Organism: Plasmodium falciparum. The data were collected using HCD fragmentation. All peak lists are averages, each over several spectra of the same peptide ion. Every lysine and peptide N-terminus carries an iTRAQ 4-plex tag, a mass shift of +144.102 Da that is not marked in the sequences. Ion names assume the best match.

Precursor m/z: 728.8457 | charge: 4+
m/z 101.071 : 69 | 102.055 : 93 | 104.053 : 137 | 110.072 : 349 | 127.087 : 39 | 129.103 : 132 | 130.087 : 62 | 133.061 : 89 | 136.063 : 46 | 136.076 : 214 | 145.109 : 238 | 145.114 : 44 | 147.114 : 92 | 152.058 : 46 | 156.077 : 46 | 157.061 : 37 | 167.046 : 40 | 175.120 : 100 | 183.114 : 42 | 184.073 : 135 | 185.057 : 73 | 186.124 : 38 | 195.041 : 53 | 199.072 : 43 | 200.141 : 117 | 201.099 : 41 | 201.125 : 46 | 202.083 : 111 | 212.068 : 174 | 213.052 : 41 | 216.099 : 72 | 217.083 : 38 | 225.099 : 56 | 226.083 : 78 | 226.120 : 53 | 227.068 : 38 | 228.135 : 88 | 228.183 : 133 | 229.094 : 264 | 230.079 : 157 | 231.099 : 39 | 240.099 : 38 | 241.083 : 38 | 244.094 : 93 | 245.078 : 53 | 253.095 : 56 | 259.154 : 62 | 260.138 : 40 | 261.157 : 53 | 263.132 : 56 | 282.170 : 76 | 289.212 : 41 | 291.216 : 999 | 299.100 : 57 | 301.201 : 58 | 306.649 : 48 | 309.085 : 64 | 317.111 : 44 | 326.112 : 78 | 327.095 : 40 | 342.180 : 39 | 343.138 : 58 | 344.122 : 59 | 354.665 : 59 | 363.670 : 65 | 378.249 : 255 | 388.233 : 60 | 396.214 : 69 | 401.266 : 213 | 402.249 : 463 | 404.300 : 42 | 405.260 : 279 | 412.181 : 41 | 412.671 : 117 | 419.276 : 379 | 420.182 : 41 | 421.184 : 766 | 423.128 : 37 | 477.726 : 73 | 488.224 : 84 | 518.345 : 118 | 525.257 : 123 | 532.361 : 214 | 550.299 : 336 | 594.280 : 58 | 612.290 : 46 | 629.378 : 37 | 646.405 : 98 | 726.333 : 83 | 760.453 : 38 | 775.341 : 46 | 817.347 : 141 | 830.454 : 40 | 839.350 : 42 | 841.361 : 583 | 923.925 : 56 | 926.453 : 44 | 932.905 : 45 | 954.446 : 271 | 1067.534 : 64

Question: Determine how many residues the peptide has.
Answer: 23 residues in total.

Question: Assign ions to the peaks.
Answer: 291.216 y(1), 419.276 y(2), 532.361 y(3), 646.405 y(4), 760.453 y(5), 282.170 b(1), 396.214 b(2), 525.257 b(3), 263.132 b(3)^2, 612.290 b(4), 306.649 b(4)^2, 726.333 b(5), 363.670 b(5)^2, 841.361 b(6), 421.184 b(6)^2, 954.446 b(7), 477.726 b(7)^2, 1067.534 b(8), 401.266 y(2)-H2O, 402.249 y(2)-NH3, 629.378 y(4)-NH3, 830.454 y(6)-NH3, 594.280 b(4)-H2O, 354.665 b(5)-H2O^2, 412.181 b(6)-H2O^2, 412.671 b(6)-NH3^2, 926.453 a(7), 184.073 int SN-H2O, 199.072 int ES-H2O, 200.141 int IN-CO, 201.099 int NN-CO, 202.083 int SN, 216.099 int NE-CO, 217.083 int ES, 225.099 int SH, 226.083 int NE-H2O, 228.135 int IN, 229.094 int NN, 230.079 int ND, 244.094 int NE, 253.095 int HD, 299.100 int SND-H2O, 317.111 int SND, 342.180 int INN, 343.138 int NNN, 101.071 immonium Q, 102.055 immonium E, 110.072 immonium H, 145.109 cleaved tag

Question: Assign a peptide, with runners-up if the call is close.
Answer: HNESNDLINNNSHDDTTSNNLQK
Match probability: 0.99

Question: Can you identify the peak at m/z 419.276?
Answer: What appears at m/z 419.276 is y(2), namely the last 2 residues (QK), charge 1+.

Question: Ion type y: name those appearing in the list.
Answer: y1, y2, y3, y4 and y5.

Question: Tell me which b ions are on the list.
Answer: b1, b2, b3, b4, b5, b6, b7 and b8.